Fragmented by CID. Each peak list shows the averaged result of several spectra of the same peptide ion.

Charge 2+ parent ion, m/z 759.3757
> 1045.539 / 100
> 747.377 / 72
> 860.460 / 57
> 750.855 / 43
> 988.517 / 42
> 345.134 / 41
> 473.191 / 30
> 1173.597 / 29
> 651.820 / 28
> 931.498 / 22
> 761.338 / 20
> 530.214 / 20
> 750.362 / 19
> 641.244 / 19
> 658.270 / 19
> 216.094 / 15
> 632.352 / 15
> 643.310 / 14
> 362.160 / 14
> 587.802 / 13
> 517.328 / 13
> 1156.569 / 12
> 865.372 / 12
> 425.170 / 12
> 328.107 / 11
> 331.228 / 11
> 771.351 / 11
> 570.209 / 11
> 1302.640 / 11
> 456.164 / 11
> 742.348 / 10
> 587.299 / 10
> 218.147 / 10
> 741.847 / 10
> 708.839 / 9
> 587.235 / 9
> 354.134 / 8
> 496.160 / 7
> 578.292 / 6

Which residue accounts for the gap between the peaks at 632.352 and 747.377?
Observed difference: 115.025. Matching residue: aspartate (D). Residue mass: 115.027.

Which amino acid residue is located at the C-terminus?
K (lysine).

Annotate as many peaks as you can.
{"216.094": "b2", "218.147": "y2", "328.107": "b3-NH3", "331.228": "y3", "345.134": "b3", "456.164": "b4-NH3", "473.191": "b4", "517.328": "y5", "530.214": "b5", "570.209": "b6-NH3", "578.292": "y12-H2O^2+", "587.235": "b6", "587.299": "y12^2+", "587.802": "y12^2+ iso1", "632.352": "y6", "641.244": "b7-NH3", "643.310": "y13-NH3^2+", "651.820": "y13^2+", "658.270": "b7", "708.839": "y14^2+", "747.377": "y7", "750.362": "p-H2O^2+", "750.855": "p-NH3^2+", "771.351": "b8", "860.460": "y8", "931.498": "y9", "988.517": "y10", "1045.539": "y11", "1156.569": "y12-NH3", "1173.597": "y12", "1302.640": "y13"}

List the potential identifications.
1. TNEQGGAIDDSVIAK [near certain]